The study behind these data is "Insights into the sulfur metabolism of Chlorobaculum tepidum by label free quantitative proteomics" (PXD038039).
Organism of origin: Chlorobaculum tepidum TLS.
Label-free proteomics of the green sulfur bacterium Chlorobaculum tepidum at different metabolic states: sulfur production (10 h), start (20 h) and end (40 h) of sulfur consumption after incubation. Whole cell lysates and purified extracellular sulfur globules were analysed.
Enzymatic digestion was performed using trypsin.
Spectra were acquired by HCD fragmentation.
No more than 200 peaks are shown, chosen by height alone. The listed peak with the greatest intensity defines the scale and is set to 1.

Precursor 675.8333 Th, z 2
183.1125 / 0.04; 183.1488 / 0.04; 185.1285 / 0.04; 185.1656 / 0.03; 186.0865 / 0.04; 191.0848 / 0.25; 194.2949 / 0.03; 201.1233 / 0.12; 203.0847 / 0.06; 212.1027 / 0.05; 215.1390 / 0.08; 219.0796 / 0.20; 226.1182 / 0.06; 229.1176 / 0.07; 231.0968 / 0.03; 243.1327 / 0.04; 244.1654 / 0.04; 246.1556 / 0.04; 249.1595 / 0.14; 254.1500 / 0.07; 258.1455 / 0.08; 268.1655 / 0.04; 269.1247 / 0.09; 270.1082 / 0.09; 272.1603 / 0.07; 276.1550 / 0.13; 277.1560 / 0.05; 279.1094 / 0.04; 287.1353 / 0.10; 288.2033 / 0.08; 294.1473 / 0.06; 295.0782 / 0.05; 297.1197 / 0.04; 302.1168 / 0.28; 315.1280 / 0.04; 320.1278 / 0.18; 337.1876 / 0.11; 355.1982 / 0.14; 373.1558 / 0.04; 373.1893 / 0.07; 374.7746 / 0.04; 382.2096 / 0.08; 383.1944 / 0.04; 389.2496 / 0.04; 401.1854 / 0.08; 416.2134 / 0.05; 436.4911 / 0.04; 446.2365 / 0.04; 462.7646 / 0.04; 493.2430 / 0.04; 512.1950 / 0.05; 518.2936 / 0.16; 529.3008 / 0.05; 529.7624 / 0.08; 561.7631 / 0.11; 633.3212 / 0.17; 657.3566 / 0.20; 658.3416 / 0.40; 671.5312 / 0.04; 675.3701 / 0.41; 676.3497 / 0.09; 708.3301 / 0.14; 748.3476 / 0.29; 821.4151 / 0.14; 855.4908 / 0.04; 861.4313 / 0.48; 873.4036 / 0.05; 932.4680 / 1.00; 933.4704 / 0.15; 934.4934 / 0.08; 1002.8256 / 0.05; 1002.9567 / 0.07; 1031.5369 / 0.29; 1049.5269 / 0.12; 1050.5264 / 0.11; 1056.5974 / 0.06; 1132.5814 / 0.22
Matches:
1. SMTVALDDETIR - confident, 99%
PTMs: none
Error: +1.8 ppm
Intensity explained: 50%
Cleavages seen: 9 of 11
Peak identities:
- 183.1125: internal-TV-H2O
- 185.1285: internal-AL
- 191.0848: a2
- 201.1233: internal-TV
- 215.1390: internal-TI
- 219.0796: b2
- 229.1176: internal-LD
- 231.0968: internal-ET
- 254.1500: internal-TVA-H2O
- 272.1603: internal-TVA
- 288.2033: y2
- 302.1168: b3-H2O
- 320.1278: b3
- 389.2496: y3
- 401.1854: b4-H2O
- 518.2936: y4
- 633.3212: y5
- 748.3476: y6
- 861.4313: y7
- 932.4680: y8
- 933.4704: y8 iso1
- 1031.5369: y9
- 1132.5814: y10